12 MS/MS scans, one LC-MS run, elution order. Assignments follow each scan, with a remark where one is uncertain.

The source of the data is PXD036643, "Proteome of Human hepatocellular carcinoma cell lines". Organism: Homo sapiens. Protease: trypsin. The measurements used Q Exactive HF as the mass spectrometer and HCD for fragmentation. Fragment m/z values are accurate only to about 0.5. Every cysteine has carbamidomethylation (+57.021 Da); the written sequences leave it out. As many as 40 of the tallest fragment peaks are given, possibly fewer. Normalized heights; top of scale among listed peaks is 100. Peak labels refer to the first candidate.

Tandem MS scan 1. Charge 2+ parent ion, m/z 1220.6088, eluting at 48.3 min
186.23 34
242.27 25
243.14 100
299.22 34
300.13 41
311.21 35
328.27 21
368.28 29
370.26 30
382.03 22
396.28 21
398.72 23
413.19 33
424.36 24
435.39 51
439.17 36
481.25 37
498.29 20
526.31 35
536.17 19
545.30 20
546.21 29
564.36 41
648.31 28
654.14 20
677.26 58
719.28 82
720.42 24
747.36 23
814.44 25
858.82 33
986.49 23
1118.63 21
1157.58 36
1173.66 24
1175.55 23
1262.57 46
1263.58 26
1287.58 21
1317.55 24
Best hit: not identified

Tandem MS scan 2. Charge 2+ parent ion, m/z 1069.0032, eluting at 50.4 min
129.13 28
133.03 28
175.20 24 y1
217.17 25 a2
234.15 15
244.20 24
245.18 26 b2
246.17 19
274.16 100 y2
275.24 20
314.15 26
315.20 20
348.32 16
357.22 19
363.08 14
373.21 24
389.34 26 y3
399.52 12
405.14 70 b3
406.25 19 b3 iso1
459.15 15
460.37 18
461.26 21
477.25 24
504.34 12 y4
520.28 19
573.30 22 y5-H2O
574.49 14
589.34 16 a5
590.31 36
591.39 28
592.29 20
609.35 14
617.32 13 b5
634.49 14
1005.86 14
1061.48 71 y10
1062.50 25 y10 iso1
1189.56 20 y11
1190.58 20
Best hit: MLCLVAMEKPASTNSDDVR - very strong
From protein: Glucose-6-phosphate 1-dehydrogenase (G6PD, P11413)
Peptide ends: one end was not made by the enzyme
Order taken from the database: M1-L2, L4-V5, A6-E8, P10-S15

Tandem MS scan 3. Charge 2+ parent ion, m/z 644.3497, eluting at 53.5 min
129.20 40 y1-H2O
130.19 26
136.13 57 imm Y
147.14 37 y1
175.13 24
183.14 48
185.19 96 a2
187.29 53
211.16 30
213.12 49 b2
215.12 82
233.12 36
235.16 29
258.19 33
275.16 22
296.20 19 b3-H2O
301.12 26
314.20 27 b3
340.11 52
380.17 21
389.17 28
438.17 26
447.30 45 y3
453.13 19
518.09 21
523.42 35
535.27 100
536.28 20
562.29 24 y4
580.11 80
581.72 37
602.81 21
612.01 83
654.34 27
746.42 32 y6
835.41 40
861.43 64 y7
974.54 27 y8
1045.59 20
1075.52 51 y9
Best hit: VLTLDALDHYK - very strong
From protein: Inverted formin-2 (INF2, Q27J81)
Peptide ends: one end was not made by the enzyme
Order taken from the database: V1-L2, A6-L7, H9-Y10

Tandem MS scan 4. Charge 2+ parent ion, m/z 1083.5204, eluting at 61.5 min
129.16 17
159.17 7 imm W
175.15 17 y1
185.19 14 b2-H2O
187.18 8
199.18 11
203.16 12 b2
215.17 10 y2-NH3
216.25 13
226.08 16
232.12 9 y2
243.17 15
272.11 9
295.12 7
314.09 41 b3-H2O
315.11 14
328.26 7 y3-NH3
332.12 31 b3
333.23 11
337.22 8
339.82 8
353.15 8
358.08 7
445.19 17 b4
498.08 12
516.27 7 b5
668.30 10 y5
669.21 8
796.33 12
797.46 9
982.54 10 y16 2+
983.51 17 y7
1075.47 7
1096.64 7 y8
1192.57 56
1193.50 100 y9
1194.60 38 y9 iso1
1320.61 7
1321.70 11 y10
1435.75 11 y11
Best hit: DSELASQNKPLWQ[Deamidated]CYLGR - weak / DSELASQNKPLWQCYLGR as its M+1 isotope - very weak / DSELASQN[Deamidated]KPLWQCYLGR - very weak
From protein: Sister chromatid cohesion protein PDS5 homolog B (PDS5B, Q9NTI5)

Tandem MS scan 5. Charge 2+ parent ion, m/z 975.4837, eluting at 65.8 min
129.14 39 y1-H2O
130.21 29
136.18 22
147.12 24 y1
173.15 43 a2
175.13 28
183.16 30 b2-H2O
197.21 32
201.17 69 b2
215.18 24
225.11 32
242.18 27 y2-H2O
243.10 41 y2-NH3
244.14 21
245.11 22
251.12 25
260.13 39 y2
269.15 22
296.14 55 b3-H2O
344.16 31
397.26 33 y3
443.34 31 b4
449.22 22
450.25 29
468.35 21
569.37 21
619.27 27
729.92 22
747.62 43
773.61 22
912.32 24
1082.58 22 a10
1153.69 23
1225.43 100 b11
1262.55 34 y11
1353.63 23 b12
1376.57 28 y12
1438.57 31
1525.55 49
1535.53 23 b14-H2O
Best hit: ISIEMNGTLEDQLSHLK + a sodium ion in place of a proton (+21.982 Da) (site open) - strong
From protein: Alpha-actinin-4 (ACTN4, O43707)

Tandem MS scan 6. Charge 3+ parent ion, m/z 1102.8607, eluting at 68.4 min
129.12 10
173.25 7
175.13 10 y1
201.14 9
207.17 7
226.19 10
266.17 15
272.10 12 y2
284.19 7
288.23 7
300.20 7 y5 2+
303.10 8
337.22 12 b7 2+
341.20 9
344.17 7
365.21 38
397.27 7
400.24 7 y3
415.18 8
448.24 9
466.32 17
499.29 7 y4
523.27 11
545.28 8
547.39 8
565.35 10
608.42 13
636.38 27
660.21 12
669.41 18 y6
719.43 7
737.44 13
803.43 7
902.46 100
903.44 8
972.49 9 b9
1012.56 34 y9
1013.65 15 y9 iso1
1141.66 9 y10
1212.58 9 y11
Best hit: KSVSSSPWLPQDGFDPSDYAEPMDAVVKPR as its M+1 isotope - strong
From protein: Rho GTPase-activating protein 35 (ARHGAP35, Q9NRY4)
Order taken from the database: K1-P7, W8-L9, P10-Y19, P22-D24

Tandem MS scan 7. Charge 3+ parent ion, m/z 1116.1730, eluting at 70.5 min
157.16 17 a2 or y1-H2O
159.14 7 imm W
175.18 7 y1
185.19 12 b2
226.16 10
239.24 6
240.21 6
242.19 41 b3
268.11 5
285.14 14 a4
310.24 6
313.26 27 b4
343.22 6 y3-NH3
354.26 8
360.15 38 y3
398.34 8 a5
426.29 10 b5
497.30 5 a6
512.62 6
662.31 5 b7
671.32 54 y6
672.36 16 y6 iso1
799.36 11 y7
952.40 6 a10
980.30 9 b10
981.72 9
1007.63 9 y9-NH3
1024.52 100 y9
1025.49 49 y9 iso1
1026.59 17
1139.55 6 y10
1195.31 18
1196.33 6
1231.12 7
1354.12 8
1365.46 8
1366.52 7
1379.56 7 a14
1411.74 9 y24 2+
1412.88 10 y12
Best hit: ALGALVDSCAPGLCPDWESWDPQKPVDNAR with a sodium ion in place of a proton (+21.982 Da); the site is not settled - weak

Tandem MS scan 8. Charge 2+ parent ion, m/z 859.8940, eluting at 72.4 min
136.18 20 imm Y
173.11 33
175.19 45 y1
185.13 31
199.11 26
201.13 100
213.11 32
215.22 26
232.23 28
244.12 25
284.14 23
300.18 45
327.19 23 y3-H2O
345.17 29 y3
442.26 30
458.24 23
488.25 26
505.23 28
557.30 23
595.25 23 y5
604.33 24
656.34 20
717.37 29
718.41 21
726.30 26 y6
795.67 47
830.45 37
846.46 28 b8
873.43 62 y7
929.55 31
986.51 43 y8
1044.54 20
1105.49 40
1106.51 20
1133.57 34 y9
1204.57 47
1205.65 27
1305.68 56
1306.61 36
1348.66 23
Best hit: GSPDNDFLFMYSVAR - very strong
From protein: E3 ubiquitin-protein ligase UBR3 (UBR3, Q6ZT12)
Peptide ends: one end was not made by the enzyme
Order taken from the database: G1-D6, Y11-S12, V13-A14

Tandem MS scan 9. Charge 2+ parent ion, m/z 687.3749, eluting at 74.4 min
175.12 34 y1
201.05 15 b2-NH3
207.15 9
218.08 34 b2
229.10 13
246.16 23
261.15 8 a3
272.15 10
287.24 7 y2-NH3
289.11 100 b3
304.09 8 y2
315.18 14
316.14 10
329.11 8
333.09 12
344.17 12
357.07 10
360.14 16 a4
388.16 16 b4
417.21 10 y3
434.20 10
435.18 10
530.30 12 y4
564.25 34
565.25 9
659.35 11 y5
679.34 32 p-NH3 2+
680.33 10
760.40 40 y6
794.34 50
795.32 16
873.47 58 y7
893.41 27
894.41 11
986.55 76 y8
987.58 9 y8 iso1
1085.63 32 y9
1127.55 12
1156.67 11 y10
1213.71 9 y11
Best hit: CGAVLLTELLER - very strong
From protein: Solute carrier family 15 member 4 (SLC15A4, Q8N697)
Peptide ends: one end was not made by the enzyme
Order taken from the database: none

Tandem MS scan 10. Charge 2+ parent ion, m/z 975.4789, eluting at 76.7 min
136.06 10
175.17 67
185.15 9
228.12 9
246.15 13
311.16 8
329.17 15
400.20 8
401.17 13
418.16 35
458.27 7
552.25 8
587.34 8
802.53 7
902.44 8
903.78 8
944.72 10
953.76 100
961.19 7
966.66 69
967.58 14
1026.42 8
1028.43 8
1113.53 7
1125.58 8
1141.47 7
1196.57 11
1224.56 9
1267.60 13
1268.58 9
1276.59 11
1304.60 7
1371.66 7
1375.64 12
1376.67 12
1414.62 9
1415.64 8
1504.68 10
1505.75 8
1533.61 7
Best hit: unassigned

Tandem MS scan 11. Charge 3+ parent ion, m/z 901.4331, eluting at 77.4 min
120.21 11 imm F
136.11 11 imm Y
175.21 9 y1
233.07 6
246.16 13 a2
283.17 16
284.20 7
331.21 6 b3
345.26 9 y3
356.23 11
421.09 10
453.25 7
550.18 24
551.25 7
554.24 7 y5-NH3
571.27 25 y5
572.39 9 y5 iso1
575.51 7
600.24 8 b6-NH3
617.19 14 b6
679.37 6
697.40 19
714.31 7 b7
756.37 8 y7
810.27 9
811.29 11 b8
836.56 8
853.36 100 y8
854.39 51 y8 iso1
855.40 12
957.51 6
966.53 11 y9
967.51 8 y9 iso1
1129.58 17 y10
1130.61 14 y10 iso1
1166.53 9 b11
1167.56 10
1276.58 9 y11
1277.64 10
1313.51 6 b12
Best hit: CLGN[Deamidated]GNPPPEEFLFYLPGQPEGIR - moderate / CLGNGN[Deamidated]PPPEEFLFYLPGQPEGIR - very weak
From protein: CD166 antigen (ALCAM, Q13740)

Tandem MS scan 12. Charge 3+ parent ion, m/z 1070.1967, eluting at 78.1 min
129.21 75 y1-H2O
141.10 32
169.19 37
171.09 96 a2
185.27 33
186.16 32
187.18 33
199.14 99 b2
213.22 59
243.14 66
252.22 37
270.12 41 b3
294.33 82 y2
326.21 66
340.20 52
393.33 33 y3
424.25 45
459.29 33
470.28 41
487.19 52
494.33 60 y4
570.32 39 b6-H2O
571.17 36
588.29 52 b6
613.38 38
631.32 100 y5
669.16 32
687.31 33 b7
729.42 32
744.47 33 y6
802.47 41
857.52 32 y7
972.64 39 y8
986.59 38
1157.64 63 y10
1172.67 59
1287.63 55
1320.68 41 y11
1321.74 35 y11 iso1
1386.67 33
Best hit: TPAGNFVTLEEGKGDLEEYGQDLLHTVFK as its M+1 isotope - strong
From protein: Nicotinamide phosphoribosyltransferase (NAMPT, P43490)
Order taken from the database: T1-P2, G4-F6, T8-E18, G20-Q21, F28-K29